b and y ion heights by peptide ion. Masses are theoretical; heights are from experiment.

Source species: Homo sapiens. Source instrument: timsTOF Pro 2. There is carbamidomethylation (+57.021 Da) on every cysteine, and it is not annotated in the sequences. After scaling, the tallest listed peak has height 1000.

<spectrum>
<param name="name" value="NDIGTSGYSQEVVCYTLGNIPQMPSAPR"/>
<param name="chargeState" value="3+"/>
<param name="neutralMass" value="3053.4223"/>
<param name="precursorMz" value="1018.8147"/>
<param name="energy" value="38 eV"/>
<mz_values>343.161 442.226 498.768 527.294 645.284 808.347 883.445 1234.091 1251.549 1673.711</mz_values>
<intensity_values>312 1000 779 468 818 675 468 455 312 792</intensity_values>
<annotation>"b3" "y8(2+)" "y9(2+)" "y5" "b7" "b8" "y8" "y22(2+)" "b12" "b15"</annotation>
</spectrum>

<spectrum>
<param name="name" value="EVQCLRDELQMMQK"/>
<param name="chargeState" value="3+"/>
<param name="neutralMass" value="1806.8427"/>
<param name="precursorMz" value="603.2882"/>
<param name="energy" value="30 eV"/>
<mz_values>275.171 406.212 537.252 589.786 630.292 646.328 665.311 726.344 778.395 790.373 907.438 1030.462</mz_values>
<intensity_values>167 1000 200 767 400 717 600 783 783 800 650 167</intensity_values>
<annotation>"y2" "y3" "y4" "y9(2+)" "b5" "y10(2+)" "y5" "y11(2+)" "y6" "y12(2+)" "y7" "b8"</annotation>
</spectrum>

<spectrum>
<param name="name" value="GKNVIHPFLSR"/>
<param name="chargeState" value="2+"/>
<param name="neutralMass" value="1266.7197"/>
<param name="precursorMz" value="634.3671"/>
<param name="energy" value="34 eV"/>
<mz_values>262.151 300.167 399.235 512.319 619.356 649.378 756.415 869.499 968.568 1082.611</mz_values>
<intensity_values>1000 794 274 534 658 589 356 151 178 288</intensity_values>
<annotation>"y2" "b3" "b4" "b5" "y5" "b6" "y6" "y7" "y8" "y9"</annotation>
</spectrum>

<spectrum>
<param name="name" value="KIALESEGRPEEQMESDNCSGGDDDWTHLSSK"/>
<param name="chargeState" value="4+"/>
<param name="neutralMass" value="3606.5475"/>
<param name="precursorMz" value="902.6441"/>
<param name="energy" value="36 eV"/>
<mz_values>286.164 426.307 429.727 434.261 487.241 492.777 544.754 555.350 571.320 602.267 630.778 642.382 659.289 672.367 702.805 734.376 771.425 799.896 839.842 864.417 965.447 973.474 1022.468 1088.501 1102.483 1145.999 1174.510 1203.528 1260.534 1260.549 1318.048 1375.561 1404.603</mz_values>
<intensity_values>679 1000 536 143 119 393 702 476 131 381 571 119 964 560 131 571 595 298 310 583 405 274 322 286 524 119 238 143 322 131 143 274 476</intensity_values>
<annotation>"y5(2+)" "b4" "y7(2+)" "y4" "y8(2+)" "b9(2+)" "y9(2+)" "b5" "y5" "y10(2+)" "y11(2+)" "b6" "y12(2+)" "y6" "y13(2+)" "b13(2+)" "b7" "b14(2+)" "y15(2+)" "b15(2+)" "b17(2+)" "y8" "b18(2+)" "y9" "b19(2+)" "b20(2+)" "b21(2+)" "y10" "b23(2+)" "y11" "b24(2+)" "b25(2+)" "y13"</annotation>
</spectrum>

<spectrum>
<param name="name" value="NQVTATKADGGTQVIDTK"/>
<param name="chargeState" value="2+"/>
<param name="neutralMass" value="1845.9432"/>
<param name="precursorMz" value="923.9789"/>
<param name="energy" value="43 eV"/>
<mz_values>243.109 248.160 342.177 363.187 443.225 476.271 514.262 575.340 615.310 703.398 743.405 804.446 814.442 918.489 929.469 986.490 1033.516 1104.553 1144.559 1232.648 1272.618 1333.696 1371.686 1484.770 1505.781 1599.797</mz_values>
<intensity_values>214 752 103 1000 573 461 727 419 265 333 547 103 530 205 496 103 735 265 188 239 479 179 94 632 214 376</intensity_values>
<annotation>"b2" "y2" "b3" "y3" "b4" "y4" "b5" "y5" "b6" "y6" "b7" "y7" "b8" "y9" "b9" "b10" "y10" "y11" "b12" "y12" "b13" "y13" "b14" "b15" "y15" "b16"</annotation>
</spectrum>

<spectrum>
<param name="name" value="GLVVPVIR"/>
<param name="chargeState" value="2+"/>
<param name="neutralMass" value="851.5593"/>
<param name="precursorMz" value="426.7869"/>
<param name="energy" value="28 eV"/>
<mz_values>270.181 288.203 369.250 387.271 484.324 583.393 682.461</mz_values>
<intensity_values>218 283 75 181 1000 585 265</intensity_values>
<annotation>"b3" "y2" "b4" "y3" "y4" "y5" "y6"</annotation>
</spectrum>

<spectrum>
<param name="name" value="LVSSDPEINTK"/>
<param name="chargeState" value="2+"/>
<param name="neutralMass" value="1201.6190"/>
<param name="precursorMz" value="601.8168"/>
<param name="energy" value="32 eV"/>
<mz_values>362.203 475.287 502.251 604.330 701.383 816.410 841.430 903.442 955.473 990.474 1089.542</mz_values>
<intensity_values>555 226 240 178 1000 75 209 147 116 815 195</intensity_values>
<annotation>"y3" "y4" "b5" "y5" "y6" "y7" "b8" "y8" "b9" "y9" "y10"</annotation>
</spectrum>

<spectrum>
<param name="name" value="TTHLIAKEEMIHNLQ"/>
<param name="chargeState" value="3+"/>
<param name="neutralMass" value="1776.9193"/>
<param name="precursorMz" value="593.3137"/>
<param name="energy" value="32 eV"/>
<mz_values>340.162 374.203 447.756 453.246 511.262 566.330 571.287 577.797 624.346 634.339 637.367 702.869 719.890 759.890 765.462 788.419 884.429 1013.472 1023.547 1267.672 1325.688</mz_values>
<intensity_values>540 260 610 790 1000 590 550 670 350 120 460 630 680 250 100 560 210 280 210 340 240</intensity_values>
<annotation>"b3" "y3" "b8(2+)" "b4" "y4" "b5" "y9(2+)" "b10(2+)" "y5" "b11(2+)" "b6" "b12(2+)" "y12(2+)" "b13(2+)" "b7" "y13(2+)" "y7" "y8" "b9" "b11" "y11"</annotation>
</spectrum>

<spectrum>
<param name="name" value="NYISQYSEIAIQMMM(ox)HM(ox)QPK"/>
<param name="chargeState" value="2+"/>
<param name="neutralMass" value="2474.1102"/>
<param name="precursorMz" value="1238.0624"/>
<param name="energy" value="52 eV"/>
<mz_values>372.224 391.198 519.260 606.288 656.318 769.352 1098.510 1169.547 1193.493 1306.578 1377.615 1619.741</mz_values>
<intensity_values>767 167 167 900 750 733 433 617 1000 433 400 200</intensity_values>
<annotation>"y3" "b3" "y4" "b5" "y5" "b6" "b9" "b10" "y9" "y10" "y11" "y13"</annotation>
</spectrum>

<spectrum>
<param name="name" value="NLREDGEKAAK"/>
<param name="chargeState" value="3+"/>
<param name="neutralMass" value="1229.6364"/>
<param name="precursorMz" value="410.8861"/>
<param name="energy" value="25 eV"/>
<mz_values>218.150 289.187 384.235 417.282 502.262 507.254 542.773 546.325 558.804 603.346 628.305 685.326 814.369 847.416</mz_values>
<intensity_values>537 179 194 687 791 328 179 582 1000 179 970 761 164 896</intensity_values>
<annotation>"y2" "y3" "b3" "y4" "y9(2+)" "b9(2+)" "b10(2+)" "y5" "y10(2+)" "y6" "b5" "b6" "b7" "y8"</annotation>
</spectrum>